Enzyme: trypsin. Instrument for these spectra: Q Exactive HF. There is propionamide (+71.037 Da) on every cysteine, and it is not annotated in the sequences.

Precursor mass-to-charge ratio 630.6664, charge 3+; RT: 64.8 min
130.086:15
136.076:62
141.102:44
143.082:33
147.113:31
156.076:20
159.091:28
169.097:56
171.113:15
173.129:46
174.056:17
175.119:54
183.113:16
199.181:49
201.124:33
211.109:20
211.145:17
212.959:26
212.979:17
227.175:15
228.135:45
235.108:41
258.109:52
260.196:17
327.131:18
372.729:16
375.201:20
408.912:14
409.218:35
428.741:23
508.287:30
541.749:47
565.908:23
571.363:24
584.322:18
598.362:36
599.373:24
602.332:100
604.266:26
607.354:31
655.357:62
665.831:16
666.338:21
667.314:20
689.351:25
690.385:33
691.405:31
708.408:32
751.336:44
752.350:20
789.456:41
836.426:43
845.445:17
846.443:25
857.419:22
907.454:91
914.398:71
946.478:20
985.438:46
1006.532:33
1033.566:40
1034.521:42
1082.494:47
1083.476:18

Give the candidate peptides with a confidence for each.
INKPGNM[Oxidation]IVAFSNLAER [high, 99%]

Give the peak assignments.
175.119 y1; 375.201 y3; 602.332 y5; 689.351 y6; 836.426 y7; 907.454 y8; 1006.532 y9; 228.135 b2; 584.322 y5-H2O; 211.109 b2-NH3

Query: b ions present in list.
b2.

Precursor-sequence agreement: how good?
Error -2.9 ppm vs. calculated m/z 630.6682.